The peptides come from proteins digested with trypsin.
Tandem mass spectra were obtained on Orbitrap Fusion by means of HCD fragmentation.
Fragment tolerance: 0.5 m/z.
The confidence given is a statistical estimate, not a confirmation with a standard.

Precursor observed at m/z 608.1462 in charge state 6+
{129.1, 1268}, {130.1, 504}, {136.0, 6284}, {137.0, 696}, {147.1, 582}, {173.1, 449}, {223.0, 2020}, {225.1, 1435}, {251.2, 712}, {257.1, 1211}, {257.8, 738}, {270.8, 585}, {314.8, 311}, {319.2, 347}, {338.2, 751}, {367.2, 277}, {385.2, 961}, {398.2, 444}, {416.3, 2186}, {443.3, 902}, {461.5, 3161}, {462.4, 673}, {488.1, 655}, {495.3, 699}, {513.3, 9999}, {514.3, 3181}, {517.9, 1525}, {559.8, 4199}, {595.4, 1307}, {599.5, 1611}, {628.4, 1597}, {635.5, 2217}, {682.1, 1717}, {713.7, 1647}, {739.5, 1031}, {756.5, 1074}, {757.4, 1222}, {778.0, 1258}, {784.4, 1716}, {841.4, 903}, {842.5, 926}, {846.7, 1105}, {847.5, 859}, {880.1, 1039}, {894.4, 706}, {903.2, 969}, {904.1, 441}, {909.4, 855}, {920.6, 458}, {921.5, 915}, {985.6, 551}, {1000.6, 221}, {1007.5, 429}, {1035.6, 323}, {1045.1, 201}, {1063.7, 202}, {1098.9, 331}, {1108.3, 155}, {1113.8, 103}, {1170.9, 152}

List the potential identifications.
{"RTGQPMIHIYLDKETGKPKGDATVSYEDPPTAK": 0.99}

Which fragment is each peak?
[(129.1, "y1-H2O or a1"), (136.0, "Imm-Y"), (147.1, "y1"), (257.1, "y5^2+"), (270.8, "b5^2+"), (314.8, "y6^2+"), (319.2, "y3"), (398.2, "y4-H2O"), (416.3, "y4"), (443.3, "b4"), (461.5, "b8^2+"), (495.3, "y5-H2O"), (513.3, "y5"), (514.3, "y5 iso1"), (517.9, "b9^2+"), (559.8, "y16^3+"), (599.5, "b10^2+"), (628.4, "y6"), (713.7, "b12^2+"), (756.5, "a7"), (757.4, "y7"), (784.4, "b7"), (880.1, "b24^3+"), (920.6, "y8"), (921.5, "b8"), (1007.5, "y9")]

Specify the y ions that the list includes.
y1, y3, y4, y5, y6, y7, y8, y9 and y16.

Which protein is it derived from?
RNA-binding protein EWS (Ewsr1, Q61545), residues 391 to 423.